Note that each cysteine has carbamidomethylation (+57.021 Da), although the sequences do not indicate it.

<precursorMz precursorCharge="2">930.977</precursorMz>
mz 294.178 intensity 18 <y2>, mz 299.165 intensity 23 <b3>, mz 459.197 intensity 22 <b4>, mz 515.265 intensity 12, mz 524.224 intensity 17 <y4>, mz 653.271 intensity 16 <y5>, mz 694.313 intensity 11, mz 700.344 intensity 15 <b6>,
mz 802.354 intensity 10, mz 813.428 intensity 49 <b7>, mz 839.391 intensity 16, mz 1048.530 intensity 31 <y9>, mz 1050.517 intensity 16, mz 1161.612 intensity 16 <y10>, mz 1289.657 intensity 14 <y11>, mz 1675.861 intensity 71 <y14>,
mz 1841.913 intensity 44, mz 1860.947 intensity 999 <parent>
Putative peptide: NAICLQLPIGKEDDFK
Estimated probability: 0.90
Formula: C82H133N21O26S; Calculated monoisotopic mass: 1859.9451 Da; Cleavages seen: 9 of 15

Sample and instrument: The digestion used trypsin.